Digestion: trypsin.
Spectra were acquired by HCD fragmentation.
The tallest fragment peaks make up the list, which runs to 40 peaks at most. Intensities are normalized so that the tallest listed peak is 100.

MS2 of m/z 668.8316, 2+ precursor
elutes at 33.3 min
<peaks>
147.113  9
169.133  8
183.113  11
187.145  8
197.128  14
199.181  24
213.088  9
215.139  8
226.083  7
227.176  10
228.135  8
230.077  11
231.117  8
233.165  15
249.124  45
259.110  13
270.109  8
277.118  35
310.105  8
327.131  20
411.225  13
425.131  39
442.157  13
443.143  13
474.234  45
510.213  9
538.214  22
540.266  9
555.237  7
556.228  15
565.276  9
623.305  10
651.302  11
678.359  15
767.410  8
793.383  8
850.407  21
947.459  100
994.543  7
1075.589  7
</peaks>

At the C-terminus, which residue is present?
Arginine [R].

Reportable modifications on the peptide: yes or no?
Nope.

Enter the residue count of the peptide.
11 residues long.

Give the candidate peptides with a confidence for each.
EFLPGDINFER
Probability: 99%
Lower-ranked matches: n/a

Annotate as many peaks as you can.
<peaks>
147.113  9 none
169.133  8 none
183.113  11 none
187.145  8 none
197.128  14 none
199.181  24 none
213.088  9 none
215.139  8 none
226.083  7 none
227.176  10 none
228.135  8 int IN
230.077  11 none
231.117  8 none
233.165  15 none
249.124  45 a2
259.110  13 b2-H2O
270.109  8 int PGD
277.118  35 b2
310.105  8 none
327.131  20 none
411.225  13 none
425.131  39 none
442.157  13 none
443.143  13 none
474.234  45 y8(2+)
510.213  9 none
538.214  22 none
540.266  9 none
555.237  7 none
556.228  15 none
565.276  9 y4
623.305  10 none
651.302  11 none
678.359  15 y5
767.410  8 none
793.383  8 y6
850.407  21 y7
947.459  100 y8
994.543  7 none
1075.589  7 none
</peaks>

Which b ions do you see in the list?
b2.

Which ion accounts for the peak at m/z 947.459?
The signal at m/z 947.459 is annotated y8: the last 8 residues (PGDINFER), charge 1+.

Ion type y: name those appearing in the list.
y4, y5, y6, y7 and y8.